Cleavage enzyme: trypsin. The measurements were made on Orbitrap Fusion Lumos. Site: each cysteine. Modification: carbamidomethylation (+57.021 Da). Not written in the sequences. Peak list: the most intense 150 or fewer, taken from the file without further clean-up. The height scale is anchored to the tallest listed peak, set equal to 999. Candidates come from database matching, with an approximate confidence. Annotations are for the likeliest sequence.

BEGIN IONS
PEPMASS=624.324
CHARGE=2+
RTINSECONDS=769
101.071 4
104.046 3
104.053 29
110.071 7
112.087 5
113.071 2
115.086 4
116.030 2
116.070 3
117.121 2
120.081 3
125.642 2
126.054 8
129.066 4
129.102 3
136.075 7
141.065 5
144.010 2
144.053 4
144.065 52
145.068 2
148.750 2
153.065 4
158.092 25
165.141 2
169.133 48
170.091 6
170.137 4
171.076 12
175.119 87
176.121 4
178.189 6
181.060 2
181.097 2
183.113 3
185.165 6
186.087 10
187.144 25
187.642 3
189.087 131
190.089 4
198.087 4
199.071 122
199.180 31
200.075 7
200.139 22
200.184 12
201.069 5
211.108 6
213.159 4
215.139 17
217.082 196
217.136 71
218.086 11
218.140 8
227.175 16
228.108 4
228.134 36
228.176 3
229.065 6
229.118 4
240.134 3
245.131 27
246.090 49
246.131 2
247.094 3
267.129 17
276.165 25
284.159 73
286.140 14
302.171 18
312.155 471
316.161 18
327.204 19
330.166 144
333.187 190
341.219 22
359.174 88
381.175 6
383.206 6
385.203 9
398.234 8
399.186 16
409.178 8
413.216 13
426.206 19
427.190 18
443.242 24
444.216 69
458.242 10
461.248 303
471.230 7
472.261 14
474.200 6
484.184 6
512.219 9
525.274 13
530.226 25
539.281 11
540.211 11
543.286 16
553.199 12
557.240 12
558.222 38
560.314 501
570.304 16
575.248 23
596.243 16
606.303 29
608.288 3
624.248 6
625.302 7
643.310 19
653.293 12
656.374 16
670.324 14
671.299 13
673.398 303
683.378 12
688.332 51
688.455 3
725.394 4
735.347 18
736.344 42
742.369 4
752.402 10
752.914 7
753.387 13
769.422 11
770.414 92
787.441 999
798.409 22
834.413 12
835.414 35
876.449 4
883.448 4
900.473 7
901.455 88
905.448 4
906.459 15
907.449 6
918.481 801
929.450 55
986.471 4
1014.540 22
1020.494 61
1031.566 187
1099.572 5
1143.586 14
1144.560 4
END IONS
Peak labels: 101.071 (immonium Q) | 104.053 (immonium M) | 112.087 (immonium R-17) | 158.092 (y1-17) | 175.119 (y1) | 176.121 (y1 13C) | 185.165 (internal LV-28) | 186.087 (internal QG) | 187.144 (internal TL-28) | 189.087 (a2) | 190.089 (a2 13C) | 199.071 (b2-18) | 200.075 (b2-18 13C) | 200.139 (internal NL-28) | 213.159 (internal LV) | 215.139 (internal TL) | 217.082 (b2) | 217.136 (internal LM-28) | 218.086 (b2 13C) | 218.140 (internal LM-28 13C) | 228.134 (internal NL) | 245.131 (internal LM) | 246.090 (internal MN) | 247.094 (internal MN 13C) | 276.165 (y2) | 302.171 (a3) | 312.155 (b3-18) | 316.161 (y3-17) | 327.204 (internal NLV) | 330.166 (b3) | 333.187 (y3) | 341.219 (internal LVQ) | 359.174 (internal LMN) | 444.216 (y4-17) | 458.242 (internal MNLV) | 461.248 (y4) | 472.261 (internal LMNL) | 543.286 (y5-17) | 557.240 (b5-18) | 558.222 (b5-17) | 560.314 (y5) | 575.248 (b5) | 656.374 (y6-17) | 670.324 (b6-18) | 671.299 (b6-17) | 673.398 (y6) | 688.332 (b6) | 770.414 (y7-17) | 787.441 (y7) | 900.473 (y8-18) | 901.455 (y8-17) | 918.481 (y8) | 1014.540 (y9-17) | 1031.566 (y9)
Likeliest peptide: DTLMNLVQGTR
How sure: 0.99
Lower-ranked matches: none
Chemical formula: C51H90N16O18S | Calculated mass: 1246.6340 Da | Intensity explained: 83% | Bonds covered: 9 of 10 | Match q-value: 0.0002 | Neutral mass: 1246.633 Da | Order not shown by the fragments: D1-T2